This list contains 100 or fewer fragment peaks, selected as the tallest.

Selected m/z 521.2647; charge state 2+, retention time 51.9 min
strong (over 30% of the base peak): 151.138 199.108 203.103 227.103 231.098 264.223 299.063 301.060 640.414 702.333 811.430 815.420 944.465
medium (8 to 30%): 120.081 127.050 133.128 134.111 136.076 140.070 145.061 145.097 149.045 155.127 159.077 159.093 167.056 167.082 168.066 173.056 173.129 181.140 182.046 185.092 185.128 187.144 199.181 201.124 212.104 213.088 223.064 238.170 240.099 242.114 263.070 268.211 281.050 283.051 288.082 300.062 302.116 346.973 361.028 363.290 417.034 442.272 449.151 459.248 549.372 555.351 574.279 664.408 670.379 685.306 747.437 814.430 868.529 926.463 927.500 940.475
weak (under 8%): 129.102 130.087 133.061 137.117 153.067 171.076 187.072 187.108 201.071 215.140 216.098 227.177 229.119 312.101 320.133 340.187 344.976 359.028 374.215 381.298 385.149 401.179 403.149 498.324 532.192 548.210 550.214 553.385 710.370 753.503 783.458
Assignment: TEM(ox)DWVLK(+4) (confidence 99%)
Modified residues: oxidation on M3 and a SILAC label on K8; Chemical formula: C46H68[2H]4N10O15S; Monoisotopic mass: 1040.5150 Da; Error: -0.2 ppm; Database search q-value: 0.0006; Protein match: Heterogeneous nuclear ribonucleoprotein F (HNRNPF, P52597); Position in protein: 91-98; Species: Homo sapiens; Measured neutral mass: 1040.515 Da; Order not fixed by the main ion series: M3-D4
Peak identities: {"a2": 203.103, "y1": 151.138, "y6": 811.430, "b2": 231.098, "y2": 264.223, "y1-18": 133.128, "y6-64": 747.437, "int M(ox)DW": 449.151, "y1-17": 134.111, "y3": 363.290, "y7": 940.475, "b2-18": 213.088, "W immonium": 159.093, "y4": 549.372}

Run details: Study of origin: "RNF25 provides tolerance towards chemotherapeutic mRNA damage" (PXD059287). Sample source (organism): Homo sapiens. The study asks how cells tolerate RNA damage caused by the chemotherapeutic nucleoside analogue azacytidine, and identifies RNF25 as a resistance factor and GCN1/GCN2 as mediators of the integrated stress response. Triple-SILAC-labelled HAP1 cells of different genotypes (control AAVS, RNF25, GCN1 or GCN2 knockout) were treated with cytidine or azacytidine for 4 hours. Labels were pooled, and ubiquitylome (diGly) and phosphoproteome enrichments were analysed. Conditions of this sample: strain: HAP1; material: cells; dose: 5 µM; time: 4 hours; extract: diGly (ubiquitin remnant) peptide enrichment. Cleavage enzyme: trypsin. Fragmentation was carried out by HCD, with Q Exactive Plus as the instrument.